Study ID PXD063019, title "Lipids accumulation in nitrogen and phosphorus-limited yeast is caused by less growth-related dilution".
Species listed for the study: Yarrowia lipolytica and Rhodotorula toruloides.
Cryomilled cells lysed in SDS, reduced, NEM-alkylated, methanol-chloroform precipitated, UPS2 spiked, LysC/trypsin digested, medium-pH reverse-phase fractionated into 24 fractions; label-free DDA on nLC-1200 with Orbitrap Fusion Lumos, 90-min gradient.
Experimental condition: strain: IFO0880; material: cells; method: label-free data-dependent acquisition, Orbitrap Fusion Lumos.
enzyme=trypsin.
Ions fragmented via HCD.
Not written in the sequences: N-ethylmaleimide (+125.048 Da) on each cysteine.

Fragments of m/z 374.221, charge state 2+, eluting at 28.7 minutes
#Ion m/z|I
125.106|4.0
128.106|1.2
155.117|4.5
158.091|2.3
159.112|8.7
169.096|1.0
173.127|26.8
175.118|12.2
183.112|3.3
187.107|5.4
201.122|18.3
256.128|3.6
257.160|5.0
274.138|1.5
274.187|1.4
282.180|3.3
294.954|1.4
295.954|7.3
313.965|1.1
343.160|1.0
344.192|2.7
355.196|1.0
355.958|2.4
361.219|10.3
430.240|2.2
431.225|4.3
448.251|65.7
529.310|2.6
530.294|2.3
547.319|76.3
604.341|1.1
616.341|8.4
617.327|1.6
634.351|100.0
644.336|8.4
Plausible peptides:
  LSVSSVR (prob. 0.99)
PTMs: none; Elemental formula: C31H58N10O11; Theoretical neutral mass: 746.4287 Da; Share of listed intensity explained: 92%; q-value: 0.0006; Observed mass: 746.427 Da; Residues whose order the peaks leave open: none
Ion assignments: y_1 at 175.12, y_2 at 274.19, y_3 at 361.22, y_4 at 448.25, y_5 at 547.32, y_6 at 634.35, b_2 at 201.12, y_1-NH3 at 158.09, y_2-NH3 at 257.16, y_3-NH3 at 344.19, y_4-H2O at 430.24, y_4-NH3 at 431.23, y_5-H2O at 529.31, y_5-NH3 at 530.29, y_6-H2O at 616.34, y_6-NH3 at 617.33, b_2-H2O at 183.11, b_3-H2O at 282.18, a_2 at 173.13, internal SV-CO at 159.11, internal SV-H2O at 169.10, internal SV at 187.11, internal SVS-H2O at 256.13, internal SVS at 274.14